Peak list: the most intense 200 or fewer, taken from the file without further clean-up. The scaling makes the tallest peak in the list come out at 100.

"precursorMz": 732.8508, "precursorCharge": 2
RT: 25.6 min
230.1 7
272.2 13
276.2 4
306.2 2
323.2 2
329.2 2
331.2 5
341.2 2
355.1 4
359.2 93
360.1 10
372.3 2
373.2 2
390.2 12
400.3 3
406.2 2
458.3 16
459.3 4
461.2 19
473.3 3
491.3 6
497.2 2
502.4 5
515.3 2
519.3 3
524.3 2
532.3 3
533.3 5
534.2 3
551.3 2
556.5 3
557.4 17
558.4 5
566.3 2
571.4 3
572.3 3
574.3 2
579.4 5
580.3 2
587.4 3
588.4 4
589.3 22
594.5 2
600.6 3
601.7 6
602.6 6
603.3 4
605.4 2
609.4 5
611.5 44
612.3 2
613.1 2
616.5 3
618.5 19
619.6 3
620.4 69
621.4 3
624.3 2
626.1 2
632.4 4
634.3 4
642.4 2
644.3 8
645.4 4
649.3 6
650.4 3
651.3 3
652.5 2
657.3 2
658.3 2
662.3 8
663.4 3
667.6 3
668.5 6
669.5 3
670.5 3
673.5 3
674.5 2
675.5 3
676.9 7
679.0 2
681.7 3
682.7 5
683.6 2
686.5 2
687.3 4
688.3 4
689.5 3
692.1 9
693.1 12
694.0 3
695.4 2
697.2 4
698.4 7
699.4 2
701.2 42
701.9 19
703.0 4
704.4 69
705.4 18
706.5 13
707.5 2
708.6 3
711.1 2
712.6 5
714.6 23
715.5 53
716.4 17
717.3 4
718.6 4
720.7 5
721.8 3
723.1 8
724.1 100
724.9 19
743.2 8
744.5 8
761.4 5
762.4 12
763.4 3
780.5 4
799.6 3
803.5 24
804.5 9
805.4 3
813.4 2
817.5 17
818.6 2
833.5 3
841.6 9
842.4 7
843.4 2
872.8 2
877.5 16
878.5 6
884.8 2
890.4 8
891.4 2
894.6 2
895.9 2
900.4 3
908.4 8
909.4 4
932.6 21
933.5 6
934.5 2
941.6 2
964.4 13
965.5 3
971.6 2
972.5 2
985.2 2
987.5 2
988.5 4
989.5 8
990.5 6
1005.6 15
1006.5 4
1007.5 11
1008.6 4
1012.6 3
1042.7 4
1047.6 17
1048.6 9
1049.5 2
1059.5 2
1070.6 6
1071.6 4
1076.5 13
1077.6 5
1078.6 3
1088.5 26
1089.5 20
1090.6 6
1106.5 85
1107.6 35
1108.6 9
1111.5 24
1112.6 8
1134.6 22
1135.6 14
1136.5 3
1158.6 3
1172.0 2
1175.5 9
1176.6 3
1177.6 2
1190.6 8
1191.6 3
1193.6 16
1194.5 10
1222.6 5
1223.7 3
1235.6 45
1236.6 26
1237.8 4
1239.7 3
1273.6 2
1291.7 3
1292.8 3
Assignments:
b2: 230.1
y2: 272.2
b3: 331.2
y3: 359.2
y3 isotope: 360.1
a4: 390.2
b4-18: 400.3
y4: 458.3
y4 isotope: 459.3
b5: 533.3
y5: 557.4
y5 isotope: 558.4
y11(2+): 618.5
b6-18: 644.3
b6-18 isotope: 645.4
b6: 662.3
b6 isotope: 663.4
y6-17: 687.3
y6: 704.4
y6 isotope: 705.4
prec-18(2+): 724.1
b7: 761.4
y7: 803.5
y7 isotope: 804.5
b8-18: 890.4
b8: 908.4
b8 isotope: 909.4
y8: 932.6
y8 isotope: 933.5
b9-18: 989.5
b9: 1007.5
b9 isotope: 1008.6
y9: 1047.6
y9 isotope: 1048.6
b10-18: 1088.5
b10: 1106.5
b10 isotope: 1107.6
y10: 1134.6
y10 isotope: 1135.6
b11-18: 1175.5
b11: 1193.6
b11 isotope: 1194.5
y11: 1235.6
y11 isotope: 1236.6
b12-17: 1273.6
Putative peptide: TQTSN(deam)EVM(ox)VVSPR (prob. 0.99)
Elemental formula: C59H101N17O24S
Monoisotopic mass: 1463.6926 Da
Error: -3.8 ppm
Intensity explained: 47%
Backbone bonds with an ion: 10 of 12
Measured neutral mass: 1463.687 Da

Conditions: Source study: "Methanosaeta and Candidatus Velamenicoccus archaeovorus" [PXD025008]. Sample conditions: run type: fraction series; organism: Methanosaeta and Candidatus Velamenicoccus archaeovorus (enrichment culture); material: cells; medium: methanogenic medium with limonene as carbon source; fraction: gel slice 10. For digestion, trypsin was used. The mass spectrometer used was LTQ Orbitrap Velos, with CID as the fragmentation method. Fragment m/z values are accurate only to about 0.5.